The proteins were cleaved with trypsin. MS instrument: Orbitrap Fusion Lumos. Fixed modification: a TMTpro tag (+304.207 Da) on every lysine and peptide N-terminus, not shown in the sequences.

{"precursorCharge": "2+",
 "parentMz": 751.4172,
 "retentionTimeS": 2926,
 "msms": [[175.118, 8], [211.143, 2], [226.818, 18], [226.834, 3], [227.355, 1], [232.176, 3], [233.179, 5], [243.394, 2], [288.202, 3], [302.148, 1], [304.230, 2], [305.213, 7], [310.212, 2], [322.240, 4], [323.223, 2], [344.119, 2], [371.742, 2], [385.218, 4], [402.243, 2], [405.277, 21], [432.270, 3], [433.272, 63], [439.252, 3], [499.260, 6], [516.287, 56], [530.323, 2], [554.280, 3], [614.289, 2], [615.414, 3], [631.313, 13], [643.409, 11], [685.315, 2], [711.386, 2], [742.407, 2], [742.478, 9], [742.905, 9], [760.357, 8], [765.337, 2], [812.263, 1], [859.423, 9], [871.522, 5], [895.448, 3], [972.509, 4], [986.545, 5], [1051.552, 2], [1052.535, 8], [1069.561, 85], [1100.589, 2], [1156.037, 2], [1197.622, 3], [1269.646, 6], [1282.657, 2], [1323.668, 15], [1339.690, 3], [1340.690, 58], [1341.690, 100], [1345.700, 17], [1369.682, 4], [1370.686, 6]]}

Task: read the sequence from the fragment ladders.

The precursor appears at m/z 751.4172 with charge 2+; its neutral mass is 1500.820 Da.

In the y series, reading runs from the C-terminus and begins at water plus a proton (19.018):
y1 175.118: +156.100 = R
y2 288.202: +113.084 = L/I
y3 402.243: +114.041 = N
y4 516.287: +114.044 = N
y5 631.313: +115.026 = D
y6 760.357: +129.044 = E
y7 859.423: +99.066 = V
y8 972.509: +113.086 = L/I
y9 1069.561: +97.052 = P
Gap between the last y ion and the whole peptide (MH+): 432.27 = Q with the terminal +304.21

b series, reading in from the N-terminus, initial value a proton (1.007):
b1 433.272: +432.265 = Q with the terminal +304.21
b2 530.323: +97.051 = P
b3 643.409: +113.086 = L/I
b4 742.478: +99.069 = V
b5 871.522: +129.044 = E
b6 986.545: +115.023 = D
b7 1100.589: +114.044 = N
MH+ less water exceeds the last b ion by 383.23, corresponding to a stretch of undetermined residues

The peptide that matches is QPLVEDNNIR, with a calculated mass of 1500.822 Da. Note that the steps do not separate L from I.

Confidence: confident, 99%
Ions assigned: {"y1 +R": 175.12, "y2 +I": 288.20, "y3 +N": 402.24, "y4 +N": 516.29, "y5 +D": 631.31, "y6 +E": 760.36, "y7 +V": 859.42, "y8 +L": 972.51, "y9 +P": 1069.56, "b1 +Q": 433.27, "b2 +P": 530.32, "b3 +L": 643.41, "b4 +V": 742.48, "b5 +E": 871.52, "b6 +D": 986.55, "b7 +N": 1100.59, "y3-NH3": 385.22, "y4-NH3": 499.26, "y5-NH3": 614.29, "y9-H2O": 1051.55, "y9-NH3": 1052.54, "a1": 405.28, "a3": 615.41, "precursor-H2O++": 742.41, "precursor-NH3++": 742.91, "int(PL)": 211.14, "int(PLV)": 310.21, "int(DNN)": 344.12, "int(PLVE)": 439.25, "int(PLVED)": 554.28, "tag ion": 305.21}